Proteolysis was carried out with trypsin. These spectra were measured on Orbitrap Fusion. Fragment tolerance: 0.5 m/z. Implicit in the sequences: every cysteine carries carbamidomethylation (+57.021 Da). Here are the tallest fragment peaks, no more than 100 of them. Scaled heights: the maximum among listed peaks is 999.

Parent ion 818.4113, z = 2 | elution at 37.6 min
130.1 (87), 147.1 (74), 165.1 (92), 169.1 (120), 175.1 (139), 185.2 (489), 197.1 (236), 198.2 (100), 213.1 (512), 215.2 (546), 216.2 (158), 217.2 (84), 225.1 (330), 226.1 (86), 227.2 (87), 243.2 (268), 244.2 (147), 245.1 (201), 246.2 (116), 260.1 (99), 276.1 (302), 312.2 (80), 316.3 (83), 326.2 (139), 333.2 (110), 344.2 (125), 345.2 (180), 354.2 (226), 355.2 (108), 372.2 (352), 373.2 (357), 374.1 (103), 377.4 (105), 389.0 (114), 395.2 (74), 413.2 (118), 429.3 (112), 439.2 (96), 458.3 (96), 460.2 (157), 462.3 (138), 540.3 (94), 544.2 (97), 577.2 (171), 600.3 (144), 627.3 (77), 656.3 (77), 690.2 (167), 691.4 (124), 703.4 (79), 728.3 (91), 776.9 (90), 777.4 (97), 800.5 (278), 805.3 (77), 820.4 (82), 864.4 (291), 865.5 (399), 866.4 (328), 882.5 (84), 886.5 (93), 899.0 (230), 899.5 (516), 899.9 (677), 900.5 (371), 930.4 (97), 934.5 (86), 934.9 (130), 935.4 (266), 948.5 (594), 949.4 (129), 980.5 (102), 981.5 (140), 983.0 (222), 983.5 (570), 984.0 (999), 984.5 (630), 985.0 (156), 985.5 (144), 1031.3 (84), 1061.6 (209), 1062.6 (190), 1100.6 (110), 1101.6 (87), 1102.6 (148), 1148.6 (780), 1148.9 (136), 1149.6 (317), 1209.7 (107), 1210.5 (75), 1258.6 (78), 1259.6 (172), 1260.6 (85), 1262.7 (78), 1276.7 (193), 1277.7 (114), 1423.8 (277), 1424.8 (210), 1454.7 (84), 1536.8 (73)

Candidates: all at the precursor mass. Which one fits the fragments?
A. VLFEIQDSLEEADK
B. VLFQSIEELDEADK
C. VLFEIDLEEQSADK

The answer is B, VLFQSIEELDEADK. Matched fragment ions of the b and y series: 7 for A, 12 for B and 7 for C.

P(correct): 99%
Peak labels:
- 130.1: y1-NH3
- 147.1: y1
- 185.2: a2
- 213.1: b2
- 245.1: y2-NH3
- 316.3: y3-NH3
- 333.2: y3
- 460.2: a4
- 462.3: y4
- 577.2: y5
- 690.2: y6
- 703.4: y12-H2O^2
- 800.5: b7-NH3
- 930.4: y8-H2O
- 948.5: y8
- 949.4: y8 M+1
- 1061.6: y9
- 1148.6: y10
- 1258.6: y11-H2O
- 1259.6: y11-NH3
- 1260.6: y11-NH3 M+1
- 1276.7: y11
- 1277.7: y11 M+1
- 1423.8: y12
- 1424.8: y12 M+1
- 1536.8: y13